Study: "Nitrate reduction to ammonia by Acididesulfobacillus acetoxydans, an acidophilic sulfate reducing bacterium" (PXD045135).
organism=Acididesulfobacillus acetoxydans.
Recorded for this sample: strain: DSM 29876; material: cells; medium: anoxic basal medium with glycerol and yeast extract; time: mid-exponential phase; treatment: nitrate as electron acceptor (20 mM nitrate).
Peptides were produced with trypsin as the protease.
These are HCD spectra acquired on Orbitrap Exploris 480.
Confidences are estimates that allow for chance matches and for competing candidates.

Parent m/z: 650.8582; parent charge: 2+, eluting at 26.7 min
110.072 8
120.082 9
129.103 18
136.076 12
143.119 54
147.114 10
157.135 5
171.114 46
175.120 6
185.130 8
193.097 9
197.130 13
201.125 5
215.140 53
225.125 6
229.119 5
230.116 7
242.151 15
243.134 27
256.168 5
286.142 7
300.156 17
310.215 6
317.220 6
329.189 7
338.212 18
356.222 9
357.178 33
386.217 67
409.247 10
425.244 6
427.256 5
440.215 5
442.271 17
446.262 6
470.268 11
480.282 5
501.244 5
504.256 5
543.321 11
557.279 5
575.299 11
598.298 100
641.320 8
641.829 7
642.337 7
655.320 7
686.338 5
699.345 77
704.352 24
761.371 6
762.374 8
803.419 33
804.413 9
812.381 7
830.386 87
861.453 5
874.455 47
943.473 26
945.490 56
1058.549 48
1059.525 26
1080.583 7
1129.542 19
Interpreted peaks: y1-H2O at 129.103 | y1 at 147.114 | a2 at 215.140 | b2-H2O at 225.125 | b2 at 243.134 | int(LAA) at 256.168 | int(AVE) at 300.156 | y3 at 317.220 | b3-H2O at 338.212 | b3 at 356.222 | b4-H2O at 409.247 | b4 at 427.256 | y4 at 446.262 | b5-H2O at 480.282 | y5 at 575.299 | precursor-NH3++ at 642.337 | y6-H2O at 686.338 | y6 at 704.352 | y7 at 803.419 | y8 at 874.455 | y9 at 945.490
Likeliest peptide: EILAAVEEEGLK, probability 0.99
Modified residues: none; Monoisotopic mass: 1299.6922 Da; Precursor error: +7.4 ppm; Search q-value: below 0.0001; Organism: Acididesulfobacillus acetoxydans; Precursor neutral mass: 1299.702 Da; Order not fixed by the main ion series: E1-I2, G10-L11
Likely co-fragmented peptide: GLADLMTPDGPGR, charge 2, m/z 650.33; its peaks: b2 at 171.114 | y1 at 175.120 | b3 at 242.151 | b4 at 357.178 | y4 at 386.217 | y5 at 501.244 | y6 at 598.298 | y7 at 699.345 | y8 at 830.386 | y9 at 943.473 | y11 at 1129.542